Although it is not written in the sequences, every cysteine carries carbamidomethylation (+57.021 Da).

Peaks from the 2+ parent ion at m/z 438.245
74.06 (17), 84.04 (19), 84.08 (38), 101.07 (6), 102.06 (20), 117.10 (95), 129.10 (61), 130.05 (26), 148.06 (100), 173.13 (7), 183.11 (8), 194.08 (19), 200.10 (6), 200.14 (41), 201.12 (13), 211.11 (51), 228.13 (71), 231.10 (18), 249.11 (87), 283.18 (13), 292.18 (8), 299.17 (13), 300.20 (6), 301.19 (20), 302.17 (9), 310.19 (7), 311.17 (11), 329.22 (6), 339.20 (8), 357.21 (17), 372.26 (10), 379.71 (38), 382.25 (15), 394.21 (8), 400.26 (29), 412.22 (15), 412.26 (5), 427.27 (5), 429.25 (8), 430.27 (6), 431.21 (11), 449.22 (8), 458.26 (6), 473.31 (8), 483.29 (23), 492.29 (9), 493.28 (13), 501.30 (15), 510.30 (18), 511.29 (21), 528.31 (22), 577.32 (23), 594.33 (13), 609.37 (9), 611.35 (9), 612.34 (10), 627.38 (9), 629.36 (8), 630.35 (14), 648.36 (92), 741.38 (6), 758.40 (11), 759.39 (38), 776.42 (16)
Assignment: VQAKTVTE (99%)
Monoisotopic mass: 874.4760 Da
Share of listed intensity explained: 70%
Source protein: pre-rRNA 2'-O-ribose RNA methyltransferase FTSJ3 (FTSJ3, Q8IY81)
Observed mass: 874.475 Da
Residues the ladder does not order: none
Peak labels:
74.06 17 immonium T
84.04 19 immonium E-H2O
84.08 38 immonium K-NH3
101.07 6 immonium Q
102.06 20 immonium E
117.10 95 none
129.10 61 none
130.05 26 y1-H2O
148.06 100 y1
173.13 7 int(TV-CO)
183.11 8 int(TV-H2O)
194.08 19 none
200.10 6 int(QA)
200.14 41 a2
201.12 13 int(TV)
211.11 51 b2-NH3
228.13 71 b2
231.10 18 y2-H2O
249.11 87 y2
283.18 13 int(AKT-H2O)
292.18 8 none
299.17 13 b3
300.20 6 none
301.19 20 int(AKT)
302.17 9 int(TVT)
310.19 7 none
311.17 11 none
329.22 6 int(KTV)
339.20 8 none
357.21 17 none
372.26 10 none
379.71 38 y7-H2O 2+
382.25 15 none
394.21 8 none
400.26 29 int(AKTV)
412.22 15 none
412.26 5 none
427.27 5 b4
429.25 8 int(QAKT)
430.27 6 int(KTVT)
431.21 11 y4-H2O
449.22 8 y4
458.26 6 none
473.31 8 none
483.29 23 none
492.29 9 none
493.28 13 none
501.30 15 none
510.30 18 b5-H2O
511.29 21 b5-NH3
528.31 22 b5
577.32 23 y5
594.33 13 none
609.37 9 b6-H2O
611.35 9 none
612.34 10 none
627.38 9 b6
629.36 8 none
630.35 14 y6-H2O
648.36 92 y6
741.38 6 none
758.40 11 y7-H2O
759.39 38 y7-NH3
776.42 16 y7

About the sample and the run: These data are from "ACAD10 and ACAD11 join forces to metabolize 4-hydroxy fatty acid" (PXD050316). Source species: Homo sapiens. Recorded for this sample: material: cell lysate affinity pull-down; extract: anti-HA pull-down. Proteins were subjected to digestion with Glu-C. Acquisition details: instrument Orbitrap Fusion Lumos, fragmentation HCD.